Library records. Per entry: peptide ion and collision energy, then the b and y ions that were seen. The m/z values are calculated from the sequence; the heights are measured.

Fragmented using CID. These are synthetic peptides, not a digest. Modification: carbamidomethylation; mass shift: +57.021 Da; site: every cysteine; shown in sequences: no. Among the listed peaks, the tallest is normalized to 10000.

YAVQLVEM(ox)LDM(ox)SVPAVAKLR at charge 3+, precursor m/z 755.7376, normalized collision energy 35
1) 235.11|900 (b_2)
2) 288.20|200 (y_2)
3) 334.18|1000 (b_3)
4) 377.75|2300 (y_7(2+))
5) 416.30|300 (y_3)
6) 427.28|200 (y_8(2+))
7) 462.23|800 (b_4)
8) 470.80|300 (y_9(2+))
9) 487.34|1100 (y_4)
10) 544.32|600 (y_10(2+))
11) 575.32|3401 (b_5)
12) 586.40|600 (y_5)
13) 601.83|700 (y_11(2+))
14) 657.44|700 (y_6)
15) 658.37|1000 (y_12(2+))
16) 674.39|2200 (b_6)
17) 731.89|1899 (y_13(2+))
18) 796.41|7002 (y_14(2+))
19) 803.43|400 (b_7)
20) 845.95|10000 (y_15(2+))
21) 853.56|200 (y_8)
22) 902.49|9800 (y_16(2+))
23) 940.59|300 (y_9)
24) 950.47|400 (b_8)
25) 966.52|8301 (y_17(2+))
26) 989.50|200 (b_18(2+))
27) 1016.05|4700 (y_18(2+))
28) 1046.05|200 (b_19(2+))
29) 1051.57|900 (y_19(2+))
30) 1063.55|400 (b_9)
31) 1087.63|200 (y_10)
32) 1178.58|400 (b_10)
33) 1412.64|100 (b_12)
34) 1511.71|300 (b_13)

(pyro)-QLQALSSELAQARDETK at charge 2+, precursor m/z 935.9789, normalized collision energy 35
1) 353.18|9800 (b_3)
2) 377.20|600 (y_3)
3) 424.22|8901 (b_4)
4) 459.74|200 (y_8(2+))
5) 492.23|1000 (y_4)
6) 537.30|4500 (b_5)
7) 580.80|300 (y_10(2+))
8) 624.34|4500 (b_6)
9) 648.33|2300 (y_5)
10) 667.83|1600 (y_12(2+))
11) 711.37|100 (b_7)
12) 719.37|5000 (y_6)
13) 724.37|2200 (y_13(2+))
14) 747.88|100 (b_14(2+))
15) 759.89|1300 (y_14(2+))
16) 812.40|700 (b_15(2+))
17) 823.92|1300 (y_15(2+))
18) 840.41|400 (b_8)
19) 847.43|3799 (y_7)
20) 862.93|200 (b_16(2+))
21) 918.46|7500 (y_8)
22) 953.49|800 (b_9)
23) 1024.53|600 (b_10)
24) 1031.55|4800 (y_9)
25) 1152.59|300 (b_11)
26) 1160.59|2300 (y_10)
27) 1223.63|2400 (b_12)
28) 1247.62|4900 (y_11)
29) 1334.65|10000 (y_12)
30) 1379.73|1400 (b_13)
31) 1447.74|1300 (y_13)
32) 1494.75|3301 (b_14)
33) 1518.78|600 (y_14)
34) 1623.80|3999 (b_15)
35) 1724.84|2300 (b_16)

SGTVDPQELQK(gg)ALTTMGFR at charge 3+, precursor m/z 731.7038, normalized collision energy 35
1) 246.11|600 (b_3)
2) 255.63|100 (y_4(2+))
3) 322.19|800 (y_2)
4) 345.18|700 (b_4)
5) 356.68|400 (y_6(2+))
6) 379.21|3301 (y_3)
7) 413.22|200 (y_7(2+))
8) 460.20|2200 (b_5)
9) 510.25|3301 (y_4)
10) 557.26|400 (b_6)
11) 569.81|1700 (y_9(2+))
12) 611.30|5698 (y_5)
13) 633.83|1400 (y_10(2+))
14) 649.32|1200 (b_11(2+))
15) 684.84|700 (b_12(2+))
16) 685.32|2500 (b_7)
17) 690.38|1500 (y_11(2+))
18) 712.34|10000 (y_6)
19) 741.38|700 (b_13(2+))
20) 754.90|500 (y_12(2+))
21) 791.91|1400 (b_14(2+))
22) 814.36|1600 (b_8)
23) 818.93|400 (y_13(2+))
24) 825.43|5498 (y_7)
25) 842.43|800 (b_15(2+))
26) 867.45|8599 (y_14(2+))
27) 896.47|2500 (y_8)
28) 907.95|900 (b_16(2+))
29) 924.97|7700 (y_15(2+))
30) 927.44|1801 (b_9)
31) 936.46|700 (b_17(2+))
32) 974.50|3799 (y_16(2+))
33) 1010.00|500 (b_18(2+))
34) 1025.03|1200 (y_17(2+))
35) 1053.54|200 (y_18(2+))
36) 1055.50|1600 (b_10)
37) 1138.60|600 (y_9)

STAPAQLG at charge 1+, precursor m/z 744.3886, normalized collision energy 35
1) 317.18|300 (y_3)
2) 428.21|200 (b_5)
3) 485.27|10000 (y_5)
4) 556.31|3999 (y_6)
5) 669.36|4900 (b_7)

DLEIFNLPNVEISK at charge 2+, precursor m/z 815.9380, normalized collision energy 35
1) 234.14|100 (y_2)
2) 347.23|400 (y_3)
3) 358.16|1400 (b_3)
4) 471.24|1300 (b_4)
5) 476.27|1000 (y_4)
6) 575.34|200 (y_5)
7) 618.31|1100 (b_5)
8) 637.36|200 (y_11(2+))
9) 689.38|200 (y_6)
10) 701.88|500 (y_12(2+))
11) 732.36|1000 (b_6)
12) 786.44|10000 (y_7)
13) 845.44|4399 (b_7)
14) 899.52|2400 (y_8)
15) 1013.56|3401 (y_9)
16) 1155.60|1000 (b_10)
17) 1160.63|4399 (y_10)
18) 1273.72|900 (y_11)
19) 1284.65|500 (b_11)
20) 1397.73|1000 (b_12)
21) 1484.76|100 (b_13)